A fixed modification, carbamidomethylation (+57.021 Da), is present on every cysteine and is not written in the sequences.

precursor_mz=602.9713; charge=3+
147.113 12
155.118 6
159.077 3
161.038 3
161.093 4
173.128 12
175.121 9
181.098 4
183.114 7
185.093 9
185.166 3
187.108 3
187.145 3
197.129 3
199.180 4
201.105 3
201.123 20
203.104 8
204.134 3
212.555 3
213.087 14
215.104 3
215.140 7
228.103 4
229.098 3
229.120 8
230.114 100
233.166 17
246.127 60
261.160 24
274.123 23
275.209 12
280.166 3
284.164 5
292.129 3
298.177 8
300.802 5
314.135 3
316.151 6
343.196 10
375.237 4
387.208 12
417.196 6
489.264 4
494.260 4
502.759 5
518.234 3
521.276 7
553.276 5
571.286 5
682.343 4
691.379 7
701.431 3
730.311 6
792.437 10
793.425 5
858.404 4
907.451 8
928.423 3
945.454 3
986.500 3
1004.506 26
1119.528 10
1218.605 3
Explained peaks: 147.113: y1 | 187.108: y3-NH3++ | 246.127: a2 | 274.123: b2 | 275.209: y2 | 314.135: internal PDT | 316.151: internal TVD | 387.208: b3 | 417.196: internal TTVD | 502.759: y9++ | 521.276: y4 | 571.286: b5-H2O | 691.379: y6 | 792.437: y7 | 907.451: y8 | 986.500: y9-H2O | 1004.506: y9 | 1119.528: y10 | 1218.605: y11
Top candidate: CLLTTVDPDTGIMDKK
Probability: 0.99
PTMs: only the fixed ones
Elemental formula: C76H131N19O27S2
Calculated monoisotopic mass: 1805.8903 Da
Precursor error: +1.0 ppm
Share of listed intensity explained: 38%
Residues whose order the peaks leave open: C1-L2, G11-I12, M13-D14

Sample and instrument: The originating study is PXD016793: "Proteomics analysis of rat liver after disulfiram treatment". Source organism: Rattus norvegicus. Sample conditions: strain: Sprague-Dawley; material: liver; treatment: disulfiram; dose: 100 mg/kg body weight; medium: standard diet; time: 12 weeks. Protein digestion was performed with trypsin. Acquisition: HCD on Q Exactive.